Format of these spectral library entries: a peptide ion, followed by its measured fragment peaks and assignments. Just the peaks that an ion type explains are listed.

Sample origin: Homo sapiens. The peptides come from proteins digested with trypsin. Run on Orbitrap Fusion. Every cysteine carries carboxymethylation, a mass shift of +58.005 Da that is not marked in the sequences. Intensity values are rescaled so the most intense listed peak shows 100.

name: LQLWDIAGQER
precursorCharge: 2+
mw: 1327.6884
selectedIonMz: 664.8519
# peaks
159.093 ... 12 Imm-W
175.119 ... 33 y1
225.125 ... 21 b2-NH3
242.151 ... 100 b2
355.237 ... 16 b3
489.246 ... 26 y4
560.287 ... 37 y5
673.367 ... 46 y6
788.393 ... 55 y7
974.478 ... 67 y8
1087.562 ... 96 y9
Assignment confidence: 0.99

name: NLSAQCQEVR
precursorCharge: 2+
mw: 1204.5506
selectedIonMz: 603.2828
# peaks
131.081 ... 2 internal-SA-CO
158.093 ... 1 y1-NH3
159.077 ... 3 internal-SA
175.119 ... 11 y1
200.140 ... 70 a2
211.108 ... 5 b2-NH3
228.135 ... 28 b2
274.188 ... 8 y2
297.157 ... 7 b3-H2O
298.145 ... 2 b3-NH3
315.168 ... 4 b3
368.195 ... 3 b4-H2O
386.207 ... 2 b4
401.682 ... 3 y6-H2O^2+
403.232 ... 5 y3
410.687 ... 2 y6^2+
514.268 ... 2 b5
531.291 ... 6 y4
675.280 ... 1 b6
692.307 ... 23 y5
802.356 ... 3 y6-H2O
803.345 ... 8 b7
820.367 ... 21 y6
891.405 ... 34 y7
960.431 ... 3 y8-H2O
961.415 ... 5 y8-NH3
978.437 ... 100 y8
Assignment confidence: 0.99

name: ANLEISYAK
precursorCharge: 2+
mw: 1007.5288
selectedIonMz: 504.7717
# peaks
129.102 ... 44 y1-H2O
130.086 ... 15 y1-NH3
136.076 ... 26 Imm-Y
147.113 ... 43 y1
158.093 ... 8 a2
169.061 ... 37 b2-NH3
186.088 ... 100 b2
200.140 ... 21 y2-H2O
201.124 ... 17 y2-NH3
215.140 ... 16 internal-LE-CO
218.150 ... 28 y2
228.135 ... 51 internal-NL
243.135 ... 25 internal-LE
299.174 ... 13 b3
381.216 ... 25 y3
411.190 ... 10 b4-NH3
435.226 ... 7 internal-ISYA
468.248 ... 60 y4
581.333 ... 91 y5
692.367 ... 17 y6-H2O
710.378 ... 74 y6
823.458 ... 62 y7
Assignment confidence: 0.99

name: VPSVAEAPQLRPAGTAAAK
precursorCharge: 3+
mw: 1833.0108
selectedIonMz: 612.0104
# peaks
129.102 ... 43 y1-H2O
130.086 ... 11 y1-NH3
147.113 ... 26 y1
169.134 ... 21 a2
197.129 ... 16 b2
201.125 ... 12 y2-NH3
214.119 ... 10 internal-AAA
218.151 ... 11 y2
266.152 ... 22 b3-H2O
284.162 ... 25 b3
578.994 ... 69 y18^3+
590.851 ... 22 y12^2+
626.364 ... 32 y13^2+
626.871 ... 37 y13^2+ 13C
690.888 ... 47 y14^2+
726.409 ... 100 y15^2+
775.941 ... 27 y16^2+
776.442 ... 50 y16^2+ 13C
819.459 ... 100 y17^2+
867.988 ... 12 y18^2+
1180.678 ... 16 y12
Assignment confidence: 0.99

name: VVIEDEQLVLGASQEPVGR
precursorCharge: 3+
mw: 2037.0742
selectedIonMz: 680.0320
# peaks
171.150 ... 25 a2
175.119 ... 14 y1
199.144 ... 18 b2
216.099 ... 11 internal-SQ
232.142 ... 9 y2
242.152 ... 6 internal-QL
428.264 ... 61 y4
539.301 ... 6 y5-H2O
556.302 ... 6 b5
557.308 ... 26 y5
668.341 ... 9 y6-NH3
685.361 ... 23 y6
772.402 ... 35 y7
813.404 ... 35 b7
843.436 ... 16 y8
900.460 ... 100 y9
926.490 ... 36 b8
1013.541 ... 46 y10
1025.558 ... 13 b9
Assignment confidence: 0.99